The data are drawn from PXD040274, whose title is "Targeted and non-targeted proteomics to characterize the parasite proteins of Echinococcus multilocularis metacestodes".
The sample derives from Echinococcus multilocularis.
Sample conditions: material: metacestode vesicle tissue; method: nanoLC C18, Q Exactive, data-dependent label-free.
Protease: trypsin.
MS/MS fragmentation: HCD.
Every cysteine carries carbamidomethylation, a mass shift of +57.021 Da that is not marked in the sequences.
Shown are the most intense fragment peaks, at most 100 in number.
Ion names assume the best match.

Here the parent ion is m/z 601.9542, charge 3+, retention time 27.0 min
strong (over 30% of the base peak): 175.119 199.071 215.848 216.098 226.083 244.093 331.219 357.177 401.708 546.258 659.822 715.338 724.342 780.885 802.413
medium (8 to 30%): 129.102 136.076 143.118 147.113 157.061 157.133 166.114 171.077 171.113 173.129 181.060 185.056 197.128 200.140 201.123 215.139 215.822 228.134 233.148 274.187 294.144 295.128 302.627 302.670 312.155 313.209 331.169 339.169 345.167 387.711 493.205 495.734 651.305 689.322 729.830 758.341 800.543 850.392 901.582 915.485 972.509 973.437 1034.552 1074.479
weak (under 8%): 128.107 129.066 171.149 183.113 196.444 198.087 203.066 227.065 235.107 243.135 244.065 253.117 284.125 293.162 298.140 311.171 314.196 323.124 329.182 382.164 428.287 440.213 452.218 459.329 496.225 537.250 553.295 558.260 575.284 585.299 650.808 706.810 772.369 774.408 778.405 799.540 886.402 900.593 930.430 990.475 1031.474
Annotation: 175.12 -> y1, 331.22 -> y2, 166.11 -> y2^2, 575.28 -> y4, 452.22 -> y7^2, 495.73 -> y8^2, 546.26 -> y9^2, 659.82 -> y11^2, 724.34 -> y12^2, 780.89 -> y13^2, 244.09 -> b2, 357.18 -> b3, 313.21 -> y2-18, 314.20 -> y2-17, 558.26 -> y4-17, 758.34 -> y6-17, 886.40 -> y7-17, 973.44 -> y8-17, 1074.48 -> y9-17, 537.25 -> y9-18^2, 651.31 -> y11-17^2, 715.34 -> y12-18^2, 772.37 -> y13-17^2, 226.08 -> b2-18, 227.07 -> b2-17, 339.17 -> b3-18, 216.10 -> a2, 329.18 -> a3, 197.13 -> LT-18 internal, 200.14 -> NL-28 internal, 215.14 -> LT internal, 228.13 -> NL internal, 243.14 -> EI internal
Sequence: NEIENLTSQAEEDRR
Confidence: 99%
Modifications: none
Formula: C71H118N24O31
Calculated monoisotopic mass: 1802.8395 Da
Explained intensity: 54%
Bond coverage: 9 of 14
Protein: Microtubule associated protein RP:EB family (A0A068Y9R7)
Residues: 206-220
Taxon: Echinococcus multilocularis
Residues the ladder does not order: N1-E2, N5-L6, Q9-E11, E12-D13